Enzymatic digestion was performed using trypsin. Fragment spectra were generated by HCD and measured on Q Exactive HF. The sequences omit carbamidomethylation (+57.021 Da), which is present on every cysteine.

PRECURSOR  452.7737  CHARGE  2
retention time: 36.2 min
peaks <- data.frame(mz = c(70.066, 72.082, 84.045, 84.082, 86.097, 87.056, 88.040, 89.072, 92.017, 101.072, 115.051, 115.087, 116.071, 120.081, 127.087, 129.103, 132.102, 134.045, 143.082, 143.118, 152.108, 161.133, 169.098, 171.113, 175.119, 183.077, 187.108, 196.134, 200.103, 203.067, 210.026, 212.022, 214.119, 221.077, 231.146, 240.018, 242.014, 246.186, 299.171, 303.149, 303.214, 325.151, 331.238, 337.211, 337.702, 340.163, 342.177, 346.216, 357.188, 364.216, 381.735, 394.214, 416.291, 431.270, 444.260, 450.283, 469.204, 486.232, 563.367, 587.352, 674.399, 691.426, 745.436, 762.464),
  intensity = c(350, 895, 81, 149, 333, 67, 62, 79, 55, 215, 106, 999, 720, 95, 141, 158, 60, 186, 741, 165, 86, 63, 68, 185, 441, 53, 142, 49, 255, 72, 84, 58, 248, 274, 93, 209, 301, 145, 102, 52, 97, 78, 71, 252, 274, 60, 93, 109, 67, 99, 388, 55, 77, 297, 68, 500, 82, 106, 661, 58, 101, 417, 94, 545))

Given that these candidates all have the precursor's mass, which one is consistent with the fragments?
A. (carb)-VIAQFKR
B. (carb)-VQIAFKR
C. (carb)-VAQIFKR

C, that is, (carb)-VAQIFKR.

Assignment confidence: probable
Marked peaks: y1 (175.119) | y2 (303.214) | y3 (450.283) | y4 (563.367) | y5 (691.426) | y5^2 (346.216) | y6 (762.464) | y6^2 (381.735) | b1 (143.082) | b2 (214.119) | b3 (342.177) | y5-NH3 (674.399) | y5-NH3^2 (337.702) | y6-NH3 (745.436) | b3-NH3 (325.151) | a1 (115.087) | precursor-NH3^2 (444.260) | int(AQ) (200.103) | imm V (72.082) | imm Q-NH3 (84.045) | imm K-NH3 (84.082) | imm L/I (86.097) | imm Q (101.072) | imm F (120.081)